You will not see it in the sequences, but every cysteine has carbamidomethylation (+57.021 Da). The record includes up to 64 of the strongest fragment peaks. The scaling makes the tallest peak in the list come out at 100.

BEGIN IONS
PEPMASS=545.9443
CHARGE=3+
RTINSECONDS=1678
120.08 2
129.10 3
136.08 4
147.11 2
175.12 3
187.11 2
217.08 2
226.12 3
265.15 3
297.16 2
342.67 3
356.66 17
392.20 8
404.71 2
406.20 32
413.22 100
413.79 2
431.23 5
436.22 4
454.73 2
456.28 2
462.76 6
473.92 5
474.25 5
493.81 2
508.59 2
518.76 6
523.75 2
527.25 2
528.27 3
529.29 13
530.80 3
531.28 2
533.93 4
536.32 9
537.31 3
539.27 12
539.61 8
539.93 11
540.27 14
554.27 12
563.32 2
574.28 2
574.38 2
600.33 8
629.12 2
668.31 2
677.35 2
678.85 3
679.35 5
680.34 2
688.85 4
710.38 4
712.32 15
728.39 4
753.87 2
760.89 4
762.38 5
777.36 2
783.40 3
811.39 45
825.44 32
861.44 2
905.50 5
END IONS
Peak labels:
* 175.12 = y1 +R
* 529.29 = y4 +PWA
* 265.15 = y4(2+)
* 600.33 = y5 +A
* 728.39 = y6 +Q
* 825.44 = y7 +P
* 413.22 = y7(2+)
* 462.76 = y8(2+) +V
* 531.28 = y9(2+) +H
* 710.38 = y12(2+) +MRA
* 473.92 = y12(3+)
* 217.08 = b2 +SE
* 712.32 = b6
* 356.66 = b6(2+)
* 811.39 = b7 +V
* 406.20 = b7(2+)
* 454.73 = b8(2+) +P
* 518.76 = b9(2+) +Q
* 554.27 = b10(2+) +A
* 404.71 = y7-NH3(2+)
* 783.40 = a7
* 540.27 = parent-NH3(3+)
* 226.12 = int PQ
* 297.16 = int PQA
* 474.25 = y12(3+) 13C
Rank 1: SEMRAHVPQAPWAR, 99%
Formula: C71H110N24O19S
Calculated monoisotopic mass: 1634.8100 Da
Precursor error: +0.7 ppm
Share of listed intensity explained: 71%
Cleavages seen: 8 of 13
Observed mass: 1634.811 Da
Residues the ladder does not order: S1-E2, M3-A5, P11-A13

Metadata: Sample details: run type: standard. The data were collected using HCD fragmentation. Sample: chemically synthesised peptides.